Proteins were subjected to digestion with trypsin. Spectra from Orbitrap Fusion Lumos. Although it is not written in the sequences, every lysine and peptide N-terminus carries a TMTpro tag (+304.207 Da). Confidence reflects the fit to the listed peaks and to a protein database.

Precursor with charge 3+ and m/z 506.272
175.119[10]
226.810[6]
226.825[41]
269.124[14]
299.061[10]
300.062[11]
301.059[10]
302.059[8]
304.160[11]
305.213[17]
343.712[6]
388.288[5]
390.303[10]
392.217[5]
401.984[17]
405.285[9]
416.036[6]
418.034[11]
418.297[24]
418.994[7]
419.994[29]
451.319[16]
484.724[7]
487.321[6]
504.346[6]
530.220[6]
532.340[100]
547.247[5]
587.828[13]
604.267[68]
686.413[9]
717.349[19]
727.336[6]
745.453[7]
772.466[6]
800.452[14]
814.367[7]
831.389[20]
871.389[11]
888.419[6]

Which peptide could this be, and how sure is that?
INPGNIGNEER
Confidence in the match: 99%
Runners-up: -

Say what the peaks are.
175.119 = y1; 269.124 = int. NPG; 304.160 = y2; 305.213 = cleaved tag; 390.303 = a1; 418.297 = b1; 484.724 = y9-NH3(2+); 504.346 = a2; 530.220 = y4-NH3; 532.340 = b2; 547.247 = y4; 604.267 = y5; 686.413 = b4; 717.349 = y6; 772.466 = a5; 800.452 = b5; 814.367 = y7-NH3; 831.389 = y7; 871.389 = y8-NH3; 888.419 = y8